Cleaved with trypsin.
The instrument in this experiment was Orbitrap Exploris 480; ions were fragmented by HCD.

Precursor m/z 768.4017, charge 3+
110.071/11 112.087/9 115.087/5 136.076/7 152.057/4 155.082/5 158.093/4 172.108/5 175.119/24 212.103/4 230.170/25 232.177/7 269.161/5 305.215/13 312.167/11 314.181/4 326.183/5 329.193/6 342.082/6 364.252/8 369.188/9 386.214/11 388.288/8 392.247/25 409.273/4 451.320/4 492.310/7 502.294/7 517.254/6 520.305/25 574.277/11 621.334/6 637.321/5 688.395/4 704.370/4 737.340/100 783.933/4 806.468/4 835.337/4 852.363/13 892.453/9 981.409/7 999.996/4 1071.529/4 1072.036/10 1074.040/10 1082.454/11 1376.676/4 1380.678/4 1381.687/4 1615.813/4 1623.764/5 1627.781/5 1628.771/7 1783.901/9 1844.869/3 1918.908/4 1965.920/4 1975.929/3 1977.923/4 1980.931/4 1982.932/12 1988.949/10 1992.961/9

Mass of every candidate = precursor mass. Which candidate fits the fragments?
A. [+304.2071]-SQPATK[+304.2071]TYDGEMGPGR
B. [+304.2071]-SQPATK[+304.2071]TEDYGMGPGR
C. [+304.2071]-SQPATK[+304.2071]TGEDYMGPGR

B, i.e. [+304.2071]-SQPATK[+304.2071]TEDYGMGPGR. Matched b and y ions: 12 for A, 16 for B and 12 for C.

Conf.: secure
Assigned peaks: 737.34 is y7 | 520.31 is b2 | 392.25 is b1 | 175.12 is y1 | 305.22 is intact tag | 852.36 is y8 | 312.17 is y3-NH3 | 574.28 is y6 | 1082.45 is y10 | 386.21 is y4 | 892.45 is y14^2 | 369.19 is y4-NH3 | 1783.90 is y14 | 112.09 is immonium R-NH3 | 364.25 is a1 | 981.41 is y9 | 136.08 is immonium Y | 502.29 is b2-H2O | 492.31 is a2 | 517.25 is y5 | 329.19 is y3 | 155.08 is int GP | 688.40 is b4 | 158.09 is y1-NH3 | 212.10 is int GPG | 835.34 is y8-NH3 | 783.93 is b9^2 | 1615.81 is y12